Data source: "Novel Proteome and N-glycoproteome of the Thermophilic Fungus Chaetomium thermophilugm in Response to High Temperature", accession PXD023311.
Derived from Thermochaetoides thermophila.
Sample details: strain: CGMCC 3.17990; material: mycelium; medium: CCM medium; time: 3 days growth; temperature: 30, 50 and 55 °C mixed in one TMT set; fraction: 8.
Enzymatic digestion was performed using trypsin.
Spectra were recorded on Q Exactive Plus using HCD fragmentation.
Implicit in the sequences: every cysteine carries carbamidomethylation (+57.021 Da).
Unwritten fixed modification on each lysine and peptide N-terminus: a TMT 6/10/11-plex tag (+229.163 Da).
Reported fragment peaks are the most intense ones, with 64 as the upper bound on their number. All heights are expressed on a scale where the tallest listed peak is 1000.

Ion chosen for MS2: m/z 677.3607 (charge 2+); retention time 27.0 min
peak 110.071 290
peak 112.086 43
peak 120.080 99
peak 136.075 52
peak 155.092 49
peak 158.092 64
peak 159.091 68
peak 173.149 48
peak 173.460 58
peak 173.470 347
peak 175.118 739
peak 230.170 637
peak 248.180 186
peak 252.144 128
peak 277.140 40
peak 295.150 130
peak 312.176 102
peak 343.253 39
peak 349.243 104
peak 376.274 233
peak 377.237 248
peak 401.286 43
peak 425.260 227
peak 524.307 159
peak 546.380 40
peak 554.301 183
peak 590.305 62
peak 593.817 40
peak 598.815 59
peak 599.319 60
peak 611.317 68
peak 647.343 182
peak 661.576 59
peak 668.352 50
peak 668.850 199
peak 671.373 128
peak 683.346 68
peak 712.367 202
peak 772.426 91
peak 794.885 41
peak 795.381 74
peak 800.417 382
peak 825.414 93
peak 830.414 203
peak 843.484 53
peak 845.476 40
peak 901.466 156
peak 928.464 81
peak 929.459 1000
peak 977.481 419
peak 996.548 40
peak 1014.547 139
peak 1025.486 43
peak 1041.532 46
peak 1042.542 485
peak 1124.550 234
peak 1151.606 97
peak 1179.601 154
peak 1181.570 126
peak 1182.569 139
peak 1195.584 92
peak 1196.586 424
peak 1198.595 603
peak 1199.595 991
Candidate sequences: {"FFFEEIHR": "99%"}
Modifications: only the fixed ones | Chemical formula: C63[13C]4H93N14[15N]O15 | Explained intensity: 57% | Bonds covered: 7 of 7 | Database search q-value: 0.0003 | Species: Chaetomium thermophilum | Precursor neutral mass: 1352.707 Da
Peak identities:
imm(H): 110.071
imm(R-17): 112.086
imm(F): 120.080
y1-17: 158.092
y1: 175.118
cleaved tag: 230.170
y2-17: 295.150
y2: 312.176
a1: 349.243
b1: 377.237
y3: 425.260
b2: 524.307
y4: 554.301
b7^2: 590.305
precursor-18^2: 668.352
precursor-17^2: 668.850
b3: 671.373
y5: 683.346
a4: 772.426
b4: 800.417
y6: 830.414
a5: 901.466
b5: 929.459
y7: 977.481
a6: 1014.547
b6: 1042.542
a7: 1151.606
b7: 1179.601